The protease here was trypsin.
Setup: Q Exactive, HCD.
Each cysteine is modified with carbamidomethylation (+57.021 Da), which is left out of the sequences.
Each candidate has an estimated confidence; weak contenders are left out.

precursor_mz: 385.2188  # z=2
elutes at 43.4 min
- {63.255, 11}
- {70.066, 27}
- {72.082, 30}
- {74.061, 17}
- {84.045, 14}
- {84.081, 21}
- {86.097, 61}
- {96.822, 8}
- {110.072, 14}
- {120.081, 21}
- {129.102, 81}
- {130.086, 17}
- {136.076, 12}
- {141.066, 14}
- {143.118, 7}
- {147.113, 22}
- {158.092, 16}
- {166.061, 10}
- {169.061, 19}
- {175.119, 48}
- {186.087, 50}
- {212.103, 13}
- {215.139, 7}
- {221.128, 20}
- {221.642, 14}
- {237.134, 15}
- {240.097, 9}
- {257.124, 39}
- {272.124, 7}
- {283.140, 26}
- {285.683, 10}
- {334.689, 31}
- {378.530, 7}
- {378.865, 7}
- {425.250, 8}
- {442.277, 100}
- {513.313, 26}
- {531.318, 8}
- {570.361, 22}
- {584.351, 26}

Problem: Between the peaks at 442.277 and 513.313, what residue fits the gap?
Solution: Observed 71.036, residue mass 71.037, matched to alanine (A).

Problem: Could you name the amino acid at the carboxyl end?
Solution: R, arginine.

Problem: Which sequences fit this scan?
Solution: ANAAPVAR, high, 95%

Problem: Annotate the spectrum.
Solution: 175.12 y1 | 442.28 y4 | 221.64 y4++ | 513.31 y5 | 584.35 y6 | 186.09 b2 | 257.12 b3 | 425.25 y4-NH3 | 169.06 b2-NH3 | 240.10 b3-NH3 | 158.09 a2 | 70.07 imm P | 72.08 imm V

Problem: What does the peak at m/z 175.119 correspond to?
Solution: The identity of the m/z 175.119 peak is y1: the last residue (R), charge 1+.

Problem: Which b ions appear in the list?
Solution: b2 and b3.

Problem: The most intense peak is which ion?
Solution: That's y4 at m/z 442.277, in other words the last 4 residues (PVAR), charge 1+.

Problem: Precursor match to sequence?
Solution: Computed m/z 385.2194, giving -1.5 ppm error.